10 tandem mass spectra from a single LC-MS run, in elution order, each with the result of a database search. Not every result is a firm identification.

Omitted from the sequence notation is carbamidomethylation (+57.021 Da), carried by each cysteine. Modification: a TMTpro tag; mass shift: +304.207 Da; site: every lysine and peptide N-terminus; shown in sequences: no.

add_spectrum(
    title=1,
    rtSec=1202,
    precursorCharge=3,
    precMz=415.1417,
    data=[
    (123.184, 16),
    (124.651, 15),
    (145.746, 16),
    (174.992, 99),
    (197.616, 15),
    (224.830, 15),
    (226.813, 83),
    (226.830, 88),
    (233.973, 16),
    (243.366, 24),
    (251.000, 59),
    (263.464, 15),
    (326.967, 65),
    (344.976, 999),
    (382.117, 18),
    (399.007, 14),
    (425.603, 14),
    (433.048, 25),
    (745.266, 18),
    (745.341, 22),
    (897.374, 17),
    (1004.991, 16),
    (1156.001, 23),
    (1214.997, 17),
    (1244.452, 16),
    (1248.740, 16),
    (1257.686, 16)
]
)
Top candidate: no peptide assigned

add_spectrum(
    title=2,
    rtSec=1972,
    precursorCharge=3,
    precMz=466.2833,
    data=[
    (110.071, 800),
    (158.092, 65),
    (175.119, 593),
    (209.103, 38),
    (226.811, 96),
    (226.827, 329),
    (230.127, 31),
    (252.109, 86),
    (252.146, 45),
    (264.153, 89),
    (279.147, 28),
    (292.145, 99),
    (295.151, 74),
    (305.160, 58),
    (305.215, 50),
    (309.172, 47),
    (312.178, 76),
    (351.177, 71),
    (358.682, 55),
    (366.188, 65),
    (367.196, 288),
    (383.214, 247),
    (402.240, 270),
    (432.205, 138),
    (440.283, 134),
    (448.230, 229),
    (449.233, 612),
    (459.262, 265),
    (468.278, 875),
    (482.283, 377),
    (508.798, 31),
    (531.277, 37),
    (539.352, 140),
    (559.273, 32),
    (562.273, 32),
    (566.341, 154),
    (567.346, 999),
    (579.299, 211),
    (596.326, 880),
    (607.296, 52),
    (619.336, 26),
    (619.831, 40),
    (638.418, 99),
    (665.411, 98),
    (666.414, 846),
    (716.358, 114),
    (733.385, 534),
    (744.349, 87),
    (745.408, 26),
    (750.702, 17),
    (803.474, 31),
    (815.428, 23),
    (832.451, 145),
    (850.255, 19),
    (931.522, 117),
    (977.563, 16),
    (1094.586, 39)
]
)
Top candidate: not identified
Several fragments fit a peptide of similar m/z: YVVHNVAHR, 3+, precursor 466.94. Ions: y1 = 175.12, y2 = 312.18, y3 = 383.21, y4 = 482.28, b2 = 567.35, y5 = 596.33, b3 = 666.41, y6 = 733.39, b4 = 803.47, y7 = 832.45, y8 = 931.52

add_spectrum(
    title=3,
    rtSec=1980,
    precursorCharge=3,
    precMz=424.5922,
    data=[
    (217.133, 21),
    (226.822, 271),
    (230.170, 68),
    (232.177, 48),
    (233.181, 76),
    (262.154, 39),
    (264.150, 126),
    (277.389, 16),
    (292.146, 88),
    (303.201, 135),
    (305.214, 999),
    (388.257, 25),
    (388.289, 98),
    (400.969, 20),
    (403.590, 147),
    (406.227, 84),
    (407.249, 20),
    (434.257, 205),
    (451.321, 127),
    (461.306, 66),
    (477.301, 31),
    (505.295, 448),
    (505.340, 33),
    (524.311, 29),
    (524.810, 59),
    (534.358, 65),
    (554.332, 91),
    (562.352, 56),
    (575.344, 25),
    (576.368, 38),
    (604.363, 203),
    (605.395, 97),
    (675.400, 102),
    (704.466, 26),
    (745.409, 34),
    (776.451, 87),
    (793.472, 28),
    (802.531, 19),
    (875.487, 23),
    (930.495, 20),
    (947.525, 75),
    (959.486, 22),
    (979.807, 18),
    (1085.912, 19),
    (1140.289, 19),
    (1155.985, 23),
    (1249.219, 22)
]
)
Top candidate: no reliable match

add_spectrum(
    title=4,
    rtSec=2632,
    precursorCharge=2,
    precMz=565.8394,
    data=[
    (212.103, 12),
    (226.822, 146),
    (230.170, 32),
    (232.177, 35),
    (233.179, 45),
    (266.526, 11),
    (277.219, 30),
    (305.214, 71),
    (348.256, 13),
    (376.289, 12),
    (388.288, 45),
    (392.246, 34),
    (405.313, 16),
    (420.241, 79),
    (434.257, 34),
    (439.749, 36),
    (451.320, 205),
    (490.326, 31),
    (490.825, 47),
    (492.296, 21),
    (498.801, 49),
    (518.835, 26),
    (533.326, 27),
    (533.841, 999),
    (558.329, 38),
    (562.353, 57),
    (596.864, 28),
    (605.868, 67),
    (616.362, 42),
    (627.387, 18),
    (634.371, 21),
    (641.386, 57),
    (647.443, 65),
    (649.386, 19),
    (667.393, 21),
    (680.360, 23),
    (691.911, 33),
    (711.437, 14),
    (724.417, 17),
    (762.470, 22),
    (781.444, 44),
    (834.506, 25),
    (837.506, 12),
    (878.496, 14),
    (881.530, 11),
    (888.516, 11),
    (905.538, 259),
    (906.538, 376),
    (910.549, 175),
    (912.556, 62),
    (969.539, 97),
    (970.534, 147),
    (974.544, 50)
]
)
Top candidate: no reliable match

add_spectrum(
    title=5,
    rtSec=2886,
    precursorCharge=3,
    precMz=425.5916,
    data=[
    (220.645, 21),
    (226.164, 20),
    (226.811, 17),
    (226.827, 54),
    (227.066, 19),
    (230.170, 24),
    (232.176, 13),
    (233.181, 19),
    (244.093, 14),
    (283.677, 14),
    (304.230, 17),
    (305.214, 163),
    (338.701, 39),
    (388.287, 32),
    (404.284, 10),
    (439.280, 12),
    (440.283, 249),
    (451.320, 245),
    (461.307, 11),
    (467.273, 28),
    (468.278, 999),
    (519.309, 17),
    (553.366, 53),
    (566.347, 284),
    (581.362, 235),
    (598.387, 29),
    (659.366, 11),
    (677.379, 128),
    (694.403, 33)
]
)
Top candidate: no confident match

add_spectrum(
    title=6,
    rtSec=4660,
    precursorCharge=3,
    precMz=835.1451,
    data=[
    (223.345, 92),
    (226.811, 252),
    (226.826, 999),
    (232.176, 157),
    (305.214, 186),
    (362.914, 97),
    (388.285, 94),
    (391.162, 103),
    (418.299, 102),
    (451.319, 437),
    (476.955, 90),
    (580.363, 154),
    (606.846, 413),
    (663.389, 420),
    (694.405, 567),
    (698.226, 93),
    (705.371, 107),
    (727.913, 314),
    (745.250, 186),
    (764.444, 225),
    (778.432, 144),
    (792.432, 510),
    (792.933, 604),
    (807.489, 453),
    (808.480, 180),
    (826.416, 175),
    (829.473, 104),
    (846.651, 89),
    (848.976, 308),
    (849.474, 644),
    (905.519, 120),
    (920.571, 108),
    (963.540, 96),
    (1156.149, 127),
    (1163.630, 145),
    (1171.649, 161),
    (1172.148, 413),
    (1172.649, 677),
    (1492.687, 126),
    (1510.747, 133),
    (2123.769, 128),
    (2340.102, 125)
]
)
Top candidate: unassigned

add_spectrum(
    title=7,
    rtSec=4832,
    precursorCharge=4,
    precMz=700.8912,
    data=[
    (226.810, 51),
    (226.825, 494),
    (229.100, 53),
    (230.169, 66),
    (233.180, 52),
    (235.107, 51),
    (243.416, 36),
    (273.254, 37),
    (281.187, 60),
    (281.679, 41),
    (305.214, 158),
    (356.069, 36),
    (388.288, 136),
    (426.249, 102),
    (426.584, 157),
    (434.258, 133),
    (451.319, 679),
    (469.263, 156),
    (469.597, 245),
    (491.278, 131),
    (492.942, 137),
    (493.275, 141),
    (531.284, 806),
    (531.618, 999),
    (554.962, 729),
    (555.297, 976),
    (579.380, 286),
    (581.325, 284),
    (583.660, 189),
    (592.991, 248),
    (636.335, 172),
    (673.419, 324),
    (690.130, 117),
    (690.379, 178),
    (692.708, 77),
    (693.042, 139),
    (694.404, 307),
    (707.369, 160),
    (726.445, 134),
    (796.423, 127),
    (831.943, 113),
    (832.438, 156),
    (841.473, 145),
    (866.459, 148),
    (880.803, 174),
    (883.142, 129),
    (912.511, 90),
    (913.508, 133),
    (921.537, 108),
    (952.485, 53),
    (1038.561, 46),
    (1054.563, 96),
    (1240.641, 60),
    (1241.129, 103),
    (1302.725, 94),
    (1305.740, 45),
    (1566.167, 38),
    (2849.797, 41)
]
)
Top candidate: MAEAHKEADAILADFQK
Match probability: 99%
Theoretical neutral mass: 2799.5411 Da | Matched intensity: 60% | Bond coverage: 12 of 16 | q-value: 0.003 | Residues whose order the peaks leave open: M1-E3, H5-K6
Identified fragments: y1 +K = 451.32, y2 +Q = 579.38, y3 +F = 726.45, y4 +D = 841.47, y5 +A = 912.51, b3 +MAE = 636.34, b4 +A = 707.37, b6+++ +HK = 426.25, b7+++ +E = 469.26, b8+++ +A = 492.94, b9++ +D = 796.42, b9+++ = 531.28, b10++ +A = 831.94, b10+++ = 554.96, y2-NH3++ = 281.68, whole tag = 305.21, b6+++ iso1 = 426.58, b7+++ iso1 = 469.60, b8+++ iso1 = 493.28, b9+++ iso1 = 531.62, b10+++ iso1 = 555.30, b10++ iso1 = 832.44

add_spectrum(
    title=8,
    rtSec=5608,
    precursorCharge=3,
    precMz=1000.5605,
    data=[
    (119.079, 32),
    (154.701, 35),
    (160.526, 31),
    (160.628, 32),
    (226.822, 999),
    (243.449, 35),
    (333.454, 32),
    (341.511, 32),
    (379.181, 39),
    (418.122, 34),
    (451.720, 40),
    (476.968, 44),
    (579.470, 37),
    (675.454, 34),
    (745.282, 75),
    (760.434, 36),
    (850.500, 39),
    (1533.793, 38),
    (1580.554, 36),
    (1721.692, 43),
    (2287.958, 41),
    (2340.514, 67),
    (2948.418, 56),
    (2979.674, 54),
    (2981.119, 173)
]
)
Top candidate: no peptide assigned

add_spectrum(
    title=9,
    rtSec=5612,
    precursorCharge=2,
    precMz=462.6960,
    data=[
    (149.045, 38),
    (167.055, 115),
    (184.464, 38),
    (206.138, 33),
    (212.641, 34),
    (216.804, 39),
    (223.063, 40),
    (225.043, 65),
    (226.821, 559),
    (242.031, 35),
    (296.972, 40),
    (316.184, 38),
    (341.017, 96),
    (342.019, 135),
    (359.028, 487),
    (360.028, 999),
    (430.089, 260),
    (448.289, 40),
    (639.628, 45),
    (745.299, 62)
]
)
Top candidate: unknown

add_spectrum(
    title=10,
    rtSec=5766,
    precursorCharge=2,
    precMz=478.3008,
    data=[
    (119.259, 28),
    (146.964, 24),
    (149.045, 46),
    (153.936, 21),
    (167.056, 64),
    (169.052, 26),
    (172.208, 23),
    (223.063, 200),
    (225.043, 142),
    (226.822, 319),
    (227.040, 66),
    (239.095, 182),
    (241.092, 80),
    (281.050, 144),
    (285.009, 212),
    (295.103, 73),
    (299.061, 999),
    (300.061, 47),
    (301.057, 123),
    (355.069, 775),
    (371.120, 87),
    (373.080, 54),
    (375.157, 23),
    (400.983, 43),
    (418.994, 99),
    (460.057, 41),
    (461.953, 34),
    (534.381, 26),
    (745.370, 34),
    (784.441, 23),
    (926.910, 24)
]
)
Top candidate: no confident match

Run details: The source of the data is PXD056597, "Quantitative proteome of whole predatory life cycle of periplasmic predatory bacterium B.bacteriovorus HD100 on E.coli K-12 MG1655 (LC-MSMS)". The sample was prepared from Bdellovibrio bacteriovorus HD100. Conditions of this sample: strain: HD100 and K-12 MG1655; material: cell pellet; genotype: wild type; medium: Ca/HEPES buffer. The protein sample was treated with trypsin for digestion. Data were collected on Orbitrap Fusion Lumos.